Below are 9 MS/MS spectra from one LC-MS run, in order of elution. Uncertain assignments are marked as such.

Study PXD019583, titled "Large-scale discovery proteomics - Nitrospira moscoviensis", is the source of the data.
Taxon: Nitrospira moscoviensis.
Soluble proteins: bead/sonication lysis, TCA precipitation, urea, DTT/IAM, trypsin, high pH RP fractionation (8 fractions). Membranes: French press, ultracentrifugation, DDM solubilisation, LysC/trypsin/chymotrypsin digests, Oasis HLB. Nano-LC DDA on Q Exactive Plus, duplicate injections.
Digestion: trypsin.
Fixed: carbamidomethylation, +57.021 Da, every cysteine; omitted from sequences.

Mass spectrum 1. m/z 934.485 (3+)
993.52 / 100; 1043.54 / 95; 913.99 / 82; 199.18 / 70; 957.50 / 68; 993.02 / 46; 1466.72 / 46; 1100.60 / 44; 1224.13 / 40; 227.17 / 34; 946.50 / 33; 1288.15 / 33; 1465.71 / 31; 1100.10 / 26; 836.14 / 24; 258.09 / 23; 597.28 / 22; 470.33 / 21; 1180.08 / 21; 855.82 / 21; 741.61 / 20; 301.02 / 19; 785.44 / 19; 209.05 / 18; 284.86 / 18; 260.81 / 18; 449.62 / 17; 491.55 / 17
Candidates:
#1 LIESCLTASPLCAAGPVRPVPHSAAAR 0.60
#2 another sequence or form 0.40
Interpreted peaks: y18(2+) 913.99, y19(2+) 957.50, y20(2+) 993.02, y21(2+) 1043.54, y22(2+) 1100.10, y23(2+) 1180.08, y25(2+) 1288.15, b2 227.17, a2 199.18, y20(2+) 13C 993.52, y22(2+) 13C 1100.60

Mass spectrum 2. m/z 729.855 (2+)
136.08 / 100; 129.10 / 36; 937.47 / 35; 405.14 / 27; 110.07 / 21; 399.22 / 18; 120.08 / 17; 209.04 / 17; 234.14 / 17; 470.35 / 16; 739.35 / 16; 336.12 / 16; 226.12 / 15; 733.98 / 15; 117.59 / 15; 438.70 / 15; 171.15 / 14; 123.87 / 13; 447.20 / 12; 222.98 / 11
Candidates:
#1 DGYSVVVYDNLSK 0.90
Modifications: none; Bonds covered: 3 of 12; From protein: UDP-glucose 4-epimerase (galE, A0A0K2GF41)
Interpreted peaks: y2 234.14, y6 739.35, b3 336.12, y1-18 129.10, b4-18 405.14, imm. Y 136.08

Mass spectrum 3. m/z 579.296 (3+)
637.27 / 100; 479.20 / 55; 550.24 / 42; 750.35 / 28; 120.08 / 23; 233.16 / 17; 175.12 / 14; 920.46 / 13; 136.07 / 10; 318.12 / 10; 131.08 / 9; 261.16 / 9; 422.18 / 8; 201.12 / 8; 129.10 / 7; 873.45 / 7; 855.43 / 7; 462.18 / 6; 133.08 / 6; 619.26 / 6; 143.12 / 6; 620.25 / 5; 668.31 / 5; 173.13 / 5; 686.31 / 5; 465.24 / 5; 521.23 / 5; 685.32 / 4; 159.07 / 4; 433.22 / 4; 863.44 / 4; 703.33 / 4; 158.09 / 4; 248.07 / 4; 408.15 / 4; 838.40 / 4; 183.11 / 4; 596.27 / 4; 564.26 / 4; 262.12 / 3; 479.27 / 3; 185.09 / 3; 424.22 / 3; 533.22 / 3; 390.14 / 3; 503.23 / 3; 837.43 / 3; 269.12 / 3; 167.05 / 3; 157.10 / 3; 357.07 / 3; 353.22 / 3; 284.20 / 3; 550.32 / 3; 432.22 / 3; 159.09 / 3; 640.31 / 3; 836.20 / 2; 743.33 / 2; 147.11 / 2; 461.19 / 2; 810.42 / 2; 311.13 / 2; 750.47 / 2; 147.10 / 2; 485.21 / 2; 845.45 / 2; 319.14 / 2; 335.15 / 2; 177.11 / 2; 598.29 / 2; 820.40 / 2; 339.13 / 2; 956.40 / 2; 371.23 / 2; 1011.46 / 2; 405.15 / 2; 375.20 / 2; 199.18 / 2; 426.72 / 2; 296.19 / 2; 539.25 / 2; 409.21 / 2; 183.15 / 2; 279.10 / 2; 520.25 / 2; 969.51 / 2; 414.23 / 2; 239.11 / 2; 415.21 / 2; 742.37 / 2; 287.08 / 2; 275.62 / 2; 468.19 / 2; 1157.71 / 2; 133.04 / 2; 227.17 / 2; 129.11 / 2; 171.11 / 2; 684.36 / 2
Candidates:
#1 IFNGPSSIGIISAGSCR 0.99
Modifications: only the fixed ones; Bonds covered: 13 of 16; From protein: ATP citrate lyase, alpha subunit (aclA, A0A0K2G940)
Interpreted peaks: y1 175.12, y2 335.15, y3 422.18, y4 479.20, y5 550.24, y5(2+) 275.62, y6 637.27, y6(2+) 319.14, y7 750.35, y8 863.44, y9 920.46, b2 261.16, b3 375.20, b4 432.22, b7 703.33, b9 873.45, y1-17 158.09, y2-17 318.12, y3-17 405.15, y4-18 461.19, y4-17 462.18, y5-17 533.22, y6-18 619.26, y6-17 620.25, b6-18 598.29, b7-18 685.32, b7-17 686.31, b9-18 855.43, b10-17 969.51, a2 233.16, a9 845.45, internal SA-28 131.08, internal IG-28 143.12, internal PS-28 157.10, internal SA 159.07, internal IG 171.11, internal SI-28 173.13, internal SI-18 183.11, internal PS 185.09, internal II-28 199.18, internal SI 201.12, internal II 227.17, internal SC 248.07, internal FN 262.12, internal NGP 269.12, internal IGI 284.20, internal SIGI 371.23, imm. F 120.08, imm. C(cam) 133.04

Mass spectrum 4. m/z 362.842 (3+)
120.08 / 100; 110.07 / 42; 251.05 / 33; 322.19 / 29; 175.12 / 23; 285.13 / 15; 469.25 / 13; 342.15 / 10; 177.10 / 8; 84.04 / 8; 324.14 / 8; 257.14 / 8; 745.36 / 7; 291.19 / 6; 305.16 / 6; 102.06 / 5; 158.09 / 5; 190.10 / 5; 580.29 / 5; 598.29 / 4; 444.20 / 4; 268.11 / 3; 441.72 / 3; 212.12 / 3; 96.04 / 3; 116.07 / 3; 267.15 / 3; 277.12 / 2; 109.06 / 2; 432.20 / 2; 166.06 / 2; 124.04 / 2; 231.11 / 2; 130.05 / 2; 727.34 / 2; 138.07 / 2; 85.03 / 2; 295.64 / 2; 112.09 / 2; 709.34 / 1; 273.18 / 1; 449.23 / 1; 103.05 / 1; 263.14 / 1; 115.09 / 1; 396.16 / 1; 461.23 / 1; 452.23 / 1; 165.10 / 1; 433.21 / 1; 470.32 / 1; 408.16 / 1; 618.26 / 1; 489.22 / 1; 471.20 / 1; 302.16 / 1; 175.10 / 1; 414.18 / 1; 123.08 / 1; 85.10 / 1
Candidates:
#1 GFHFEFFR 0.99
Modifications: none; Bonds covered: 6 of 7; From protein: Antitoxin SocA-like Panacea domain-containing protein (NITMOv2_0917, A0A0K2G8Q2)
Interpreted peaks: y1 175.12, y2 322.19, y3 469.25, y4 598.29, y5 745.36, y6(2+) 441.72, b3 342.15, b4 489.22, b5 618.26, y1-17 158.09, y2-17 305.16, y3-17 452.23, y4-18 580.29, b3-18 324.14, a2 177.10, a4 461.23, internal FH-28 257.14, internal FE 277.12, internal FH 285.13, internal HFE-18 396.16, internal HFE 414.18, internal FHF 432.20, imm. E-18 84.04, imm. E 102.06, imm. H 110.07, imm. R-17 112.09, imm. F 120.08

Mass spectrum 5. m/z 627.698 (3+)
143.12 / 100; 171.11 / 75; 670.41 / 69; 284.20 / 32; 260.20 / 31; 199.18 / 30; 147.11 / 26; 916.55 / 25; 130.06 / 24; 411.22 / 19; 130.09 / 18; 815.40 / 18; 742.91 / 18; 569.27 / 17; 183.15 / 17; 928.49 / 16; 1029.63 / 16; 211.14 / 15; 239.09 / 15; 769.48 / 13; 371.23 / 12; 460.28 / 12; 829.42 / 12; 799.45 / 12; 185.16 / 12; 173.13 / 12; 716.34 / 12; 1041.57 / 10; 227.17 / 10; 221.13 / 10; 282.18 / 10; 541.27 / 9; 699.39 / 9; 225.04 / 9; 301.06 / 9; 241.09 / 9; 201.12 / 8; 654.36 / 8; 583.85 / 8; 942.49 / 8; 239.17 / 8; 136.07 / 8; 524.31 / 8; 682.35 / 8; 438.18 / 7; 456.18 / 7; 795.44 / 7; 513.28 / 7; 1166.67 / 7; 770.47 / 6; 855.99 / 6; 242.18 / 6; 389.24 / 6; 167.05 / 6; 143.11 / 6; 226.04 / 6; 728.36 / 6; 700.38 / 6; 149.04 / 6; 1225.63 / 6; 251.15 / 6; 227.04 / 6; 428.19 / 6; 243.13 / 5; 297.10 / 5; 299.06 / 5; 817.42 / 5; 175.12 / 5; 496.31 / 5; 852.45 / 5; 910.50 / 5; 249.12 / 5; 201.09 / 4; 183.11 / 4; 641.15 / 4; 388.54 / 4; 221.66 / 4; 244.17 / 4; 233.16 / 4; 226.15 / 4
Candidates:
#1 AVILSSGSHLFVPLAELK 0.99
Modifications: none; Bonds covered: 13 of 17; From protein: Sigma-54 dependent transcriptional regulator (NITMOv2_0015, A0A0K2G6I8)
Interpreted peaks: y1 147.11, y2 260.20, y3 389.24, y4 460.28, y6 670.41, y7 769.48, y8 916.55, y9 1029.63, y10 1166.67, y10(2+) 583.85, y13(2+) 699.39, y14(2+) 742.91, y15(2+) 799.45, y16(2+) 855.99, b2 171.11, b3 284.20, b9 852.45, y1-17 130.09, y2-18 242.18, y3-18 371.23, a2 143.12, internal LS-28 173.13, internal LS-18 183.11, internal PL-28 183.15, internal IL-28 199.18, internal AE 201.09, internal LS 201.12, internal PL 211.14, internal IL 227.17, internal EL 243.13, internal HL 251.15, internal PLA 282.18, internal PLAE 411.22, internal PLAEL 524.31

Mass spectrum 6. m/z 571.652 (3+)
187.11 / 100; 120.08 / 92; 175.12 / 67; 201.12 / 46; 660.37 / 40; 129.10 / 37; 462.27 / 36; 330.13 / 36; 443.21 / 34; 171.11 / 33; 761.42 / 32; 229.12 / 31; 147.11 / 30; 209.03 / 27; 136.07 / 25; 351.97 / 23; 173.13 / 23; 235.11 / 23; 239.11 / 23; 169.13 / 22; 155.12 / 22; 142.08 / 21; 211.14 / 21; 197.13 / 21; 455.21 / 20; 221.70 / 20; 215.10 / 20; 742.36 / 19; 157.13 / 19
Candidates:
#1 DVDLIVTPVTPTPAFK 0.90
Modifications: none; Bonds covered: 7 of 15; From protein: Glutamyl-tRNA(Gln) amidotransferase subunit A (gatA, A0A0K2GG32)
Interpreted peaks: y1 147.11, y4 462.27, y6 660.37, y7 761.42, b2 215.10, b3 330.13, b4 443.21, y1-18 129.10, a2 187.11, internal PV-28 169.13, internal VT-28 173.13, internal PV 197.13, internal VT 201.12, internal DL 229.12, imm. F 120.08

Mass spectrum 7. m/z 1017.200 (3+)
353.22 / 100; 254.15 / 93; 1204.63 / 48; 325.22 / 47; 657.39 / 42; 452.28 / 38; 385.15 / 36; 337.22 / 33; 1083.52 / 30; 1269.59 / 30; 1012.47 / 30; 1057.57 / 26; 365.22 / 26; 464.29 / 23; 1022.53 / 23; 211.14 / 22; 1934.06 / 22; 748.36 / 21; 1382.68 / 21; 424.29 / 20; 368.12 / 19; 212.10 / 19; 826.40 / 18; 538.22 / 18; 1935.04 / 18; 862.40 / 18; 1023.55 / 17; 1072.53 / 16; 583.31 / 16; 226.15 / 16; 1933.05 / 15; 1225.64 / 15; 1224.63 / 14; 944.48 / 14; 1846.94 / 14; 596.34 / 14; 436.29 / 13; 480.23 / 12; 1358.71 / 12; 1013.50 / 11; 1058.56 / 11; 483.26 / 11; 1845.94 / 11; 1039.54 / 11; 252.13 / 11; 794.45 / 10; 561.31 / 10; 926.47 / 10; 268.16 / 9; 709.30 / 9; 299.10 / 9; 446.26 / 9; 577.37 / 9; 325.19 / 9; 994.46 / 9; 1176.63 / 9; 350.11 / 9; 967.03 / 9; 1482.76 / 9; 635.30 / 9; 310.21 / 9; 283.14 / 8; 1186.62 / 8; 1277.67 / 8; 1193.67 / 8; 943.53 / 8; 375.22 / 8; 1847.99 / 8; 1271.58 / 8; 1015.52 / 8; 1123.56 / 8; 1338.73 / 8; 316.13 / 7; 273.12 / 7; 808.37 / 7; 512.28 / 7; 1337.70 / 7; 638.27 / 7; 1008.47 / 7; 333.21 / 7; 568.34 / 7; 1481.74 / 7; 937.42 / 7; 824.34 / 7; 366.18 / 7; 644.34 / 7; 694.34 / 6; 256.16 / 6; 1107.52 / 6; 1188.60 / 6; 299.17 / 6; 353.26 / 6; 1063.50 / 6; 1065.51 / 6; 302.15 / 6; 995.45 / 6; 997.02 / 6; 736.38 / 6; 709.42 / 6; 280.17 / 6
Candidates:
#1 KMLTSPNATIFPGPLVLWAWNEHAVEK 0.99
Modifications: none; Bonds covered: 14 of 26; From protein: 2-oxoglutarate:ferredoxin oxidoreductase delta subunit (forD, A0A0K2G932)
Interpreted peaks: y3 375.22, y4 446.26, y5 583.31, y7 826.40, y8 1012.47, y9 1083.52, y10 1269.59, y10(2+) 635.30, y11 1382.68, y12 1481.74, y16 1845.94, y17(2+) 997.02, b5 561.31, b9 944.48, b10 1057.57, b11 1204.63, b13 1358.71, y6-18 694.34, y8-18 994.46, y8-17 995.45, y9-18 1065.51, b9-18 926.47, b10-18 1039.54, b11-18 1186.62, b22-17(2+) 1225.64, a11 1176.63, internal PGP 252.13, internal GPL 268.16, internal PNA 283.14, internal FPG 302.15, internal PLV 310.21, internal PGPL 365.22, internal PGPLV 464.29, internal PGPLVL 577.37, internal PNATIF 644.34, y12 13C 1482.76, y16 13C 1846.94

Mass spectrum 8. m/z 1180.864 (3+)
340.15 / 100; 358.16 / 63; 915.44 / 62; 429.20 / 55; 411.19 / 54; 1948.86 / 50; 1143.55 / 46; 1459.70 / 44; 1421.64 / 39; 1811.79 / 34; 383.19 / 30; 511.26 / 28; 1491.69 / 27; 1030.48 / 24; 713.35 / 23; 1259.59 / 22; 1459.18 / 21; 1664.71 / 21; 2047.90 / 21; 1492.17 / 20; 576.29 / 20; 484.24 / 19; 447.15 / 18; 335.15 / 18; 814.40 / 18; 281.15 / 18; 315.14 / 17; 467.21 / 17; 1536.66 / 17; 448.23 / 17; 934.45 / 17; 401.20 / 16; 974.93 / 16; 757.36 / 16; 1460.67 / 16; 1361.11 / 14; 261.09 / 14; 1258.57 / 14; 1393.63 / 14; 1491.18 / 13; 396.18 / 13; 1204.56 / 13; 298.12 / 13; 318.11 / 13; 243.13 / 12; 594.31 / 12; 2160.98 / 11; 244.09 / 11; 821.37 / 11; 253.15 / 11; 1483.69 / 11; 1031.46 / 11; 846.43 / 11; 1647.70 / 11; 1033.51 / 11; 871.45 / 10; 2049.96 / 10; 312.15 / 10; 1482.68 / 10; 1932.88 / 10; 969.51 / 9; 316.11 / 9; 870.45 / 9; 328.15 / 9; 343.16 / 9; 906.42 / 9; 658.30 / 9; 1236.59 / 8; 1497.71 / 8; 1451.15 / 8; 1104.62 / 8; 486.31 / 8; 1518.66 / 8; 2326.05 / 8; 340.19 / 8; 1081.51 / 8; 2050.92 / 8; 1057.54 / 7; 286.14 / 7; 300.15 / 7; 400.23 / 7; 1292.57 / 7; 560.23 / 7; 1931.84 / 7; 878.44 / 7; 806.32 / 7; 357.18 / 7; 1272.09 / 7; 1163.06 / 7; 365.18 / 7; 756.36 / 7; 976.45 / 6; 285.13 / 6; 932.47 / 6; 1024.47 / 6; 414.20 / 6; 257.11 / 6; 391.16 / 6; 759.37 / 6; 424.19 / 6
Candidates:
#1 EIDAMPVWQM(ox)YLVHFQDYDLDTTHQICR 0.99
Modifications: oxidation on M10; Bonds covered: 21 of 27; From protein: Putative Nitrite oxidoreductase, alpha subunit (NITMOv2_4538, A0A0K2GJY5)
Interpreted peaks: y2 335.15, y3 448.23, y4 576.29, y5 713.35, y5(2+) 357.18, y6 814.40, y7 915.44, y8 1030.48, y9 1143.55, y10 1258.57, y11 1421.64, y12 1536.66, y13 1664.71, y14 1811.79, y15 1948.86, y15(2+) 974.93, y16 2047.90, y16(2+) 1024.47, y17 2160.98, y23(2+) 1491.18, b2 243.13, b3 358.16, b4 429.20, b5 560.23, b7 756.36, y12-18 1518.66, y13-17 1647.70, y15-17 1931.84, y23-64(2+) 1459.18, y23-17(2+) 1482.68, b3-18 340.15, b4-18 411.19, a4 401.20, internal QD 244.09, internal HF 285.13, internal IDA 300.15, internal WQ 315.14, internal DAM 318.11, internal FQD 391.16, internal M(ox)YL 424.19, internal PVWQ 511.26, internal PVWQM(ox) 658.30, y10 13C 1259.59, y23(2+) 13C 1491.69

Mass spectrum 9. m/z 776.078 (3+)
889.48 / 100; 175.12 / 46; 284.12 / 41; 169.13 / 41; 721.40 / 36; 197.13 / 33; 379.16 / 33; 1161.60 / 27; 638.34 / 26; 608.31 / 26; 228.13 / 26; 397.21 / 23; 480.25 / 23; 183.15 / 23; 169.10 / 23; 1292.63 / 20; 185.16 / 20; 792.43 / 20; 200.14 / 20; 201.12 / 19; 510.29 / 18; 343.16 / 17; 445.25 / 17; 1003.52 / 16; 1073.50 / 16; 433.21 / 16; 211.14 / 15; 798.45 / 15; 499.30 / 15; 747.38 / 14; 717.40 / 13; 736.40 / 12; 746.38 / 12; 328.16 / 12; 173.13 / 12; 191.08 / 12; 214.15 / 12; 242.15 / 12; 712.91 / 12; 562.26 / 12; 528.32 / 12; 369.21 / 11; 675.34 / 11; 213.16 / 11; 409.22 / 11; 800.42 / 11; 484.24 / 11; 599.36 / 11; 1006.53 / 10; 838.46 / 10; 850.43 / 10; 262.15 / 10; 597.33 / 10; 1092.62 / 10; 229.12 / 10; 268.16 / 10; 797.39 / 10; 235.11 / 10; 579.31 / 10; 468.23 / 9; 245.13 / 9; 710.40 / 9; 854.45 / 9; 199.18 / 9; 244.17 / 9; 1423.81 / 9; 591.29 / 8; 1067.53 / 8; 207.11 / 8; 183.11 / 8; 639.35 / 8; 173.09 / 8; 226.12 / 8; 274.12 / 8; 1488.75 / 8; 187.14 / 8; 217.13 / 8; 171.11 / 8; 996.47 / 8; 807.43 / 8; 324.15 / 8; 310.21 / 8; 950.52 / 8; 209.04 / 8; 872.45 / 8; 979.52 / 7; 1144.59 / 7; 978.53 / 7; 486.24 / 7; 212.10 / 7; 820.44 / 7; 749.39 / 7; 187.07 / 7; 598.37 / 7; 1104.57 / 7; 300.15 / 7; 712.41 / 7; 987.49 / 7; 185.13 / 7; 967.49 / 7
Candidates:
#1 LSPADLLQPVMGTNPALQAFSR 0.99
Modifications: none; Bonds covered: 18 of 21; From protein: Uncharacterized protein (NITMOv2_0433, A0A0K2G7L6)
Interpreted peaks: y1 175.12, y2 262.15, y3 409.22, y4 480.25, y5 608.31, y6 721.40, y7 792.43, y8 889.48, y8(2+) 445.25, y9 1003.52, y10 1104.57, y11 1161.60, y12 1292.63, y14 1488.75, b2 201.12, b4 369.21, b5 484.24, b6 597.33, b7 710.40, b8 838.46, y2-17 245.13, y5-17 591.29, b2-18 183.11, b6-18 579.31, a2 173.13, internal PAD 284.12, internal ADL 300.15, internal PVM 328.16, internal PADL 397.21, internal PVMGT 486.24, internal PADLL 510.29, internal PADLLQ 638.34
Probably co-isolated: APLIGFAGAPFTLASYAIEGGGSR/3 at m/z 775.07, with b2 169.10, y5 433.21, y6 562.26, y7 675.34, y8 746.38, b9 798.45, y10 996.47